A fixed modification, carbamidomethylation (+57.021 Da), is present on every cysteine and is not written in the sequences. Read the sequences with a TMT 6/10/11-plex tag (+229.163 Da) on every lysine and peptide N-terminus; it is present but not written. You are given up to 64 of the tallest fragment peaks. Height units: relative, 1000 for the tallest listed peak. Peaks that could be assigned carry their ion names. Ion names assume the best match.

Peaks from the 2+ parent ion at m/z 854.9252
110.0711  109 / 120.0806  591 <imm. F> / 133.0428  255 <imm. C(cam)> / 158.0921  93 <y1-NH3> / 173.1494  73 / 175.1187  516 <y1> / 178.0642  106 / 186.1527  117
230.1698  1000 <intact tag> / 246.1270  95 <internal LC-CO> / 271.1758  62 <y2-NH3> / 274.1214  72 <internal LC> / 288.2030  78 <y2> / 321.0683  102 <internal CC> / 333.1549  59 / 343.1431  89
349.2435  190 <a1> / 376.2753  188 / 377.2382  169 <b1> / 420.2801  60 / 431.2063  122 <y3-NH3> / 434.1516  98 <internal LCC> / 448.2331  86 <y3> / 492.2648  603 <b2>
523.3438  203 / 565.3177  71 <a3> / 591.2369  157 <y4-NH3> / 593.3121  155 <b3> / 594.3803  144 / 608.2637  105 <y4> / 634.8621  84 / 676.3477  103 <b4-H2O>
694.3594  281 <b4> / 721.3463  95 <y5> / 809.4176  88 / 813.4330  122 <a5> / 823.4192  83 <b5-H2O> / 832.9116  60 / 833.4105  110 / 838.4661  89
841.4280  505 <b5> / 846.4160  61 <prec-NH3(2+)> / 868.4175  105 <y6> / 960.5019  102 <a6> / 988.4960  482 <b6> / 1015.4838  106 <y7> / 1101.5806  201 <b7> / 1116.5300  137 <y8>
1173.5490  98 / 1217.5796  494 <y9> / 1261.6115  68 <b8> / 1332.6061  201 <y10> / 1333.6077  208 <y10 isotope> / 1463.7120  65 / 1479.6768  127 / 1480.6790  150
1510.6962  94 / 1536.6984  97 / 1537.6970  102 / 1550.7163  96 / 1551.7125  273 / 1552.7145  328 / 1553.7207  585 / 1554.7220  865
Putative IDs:
- FDTTFFLCCLR (prob. 0.99)
Modifications: only the fixed ones
Calculated mass: 1707.8316 Da
Explained intensity: 64%
Cleavages seen: 10 of 10
Source protein: Acyl-coenzyme A diphosphatase NUDT19 (Nudt19, P11930)
Location: 191-201
Species: Mus musculus
Neutral mass: 1707.836 Da
Order not shown by the fragments: none

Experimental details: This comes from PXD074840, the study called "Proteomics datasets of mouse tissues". Sample from Mus musculus. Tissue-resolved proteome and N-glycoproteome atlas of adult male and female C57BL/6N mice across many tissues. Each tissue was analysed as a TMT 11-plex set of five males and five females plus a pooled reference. Recorded for this sample: strain: C57BL/6N; sex: male and female mixed in TMT set. The protease here was trypsin. Acquisition: HCD on Orbitrap Exploris 240.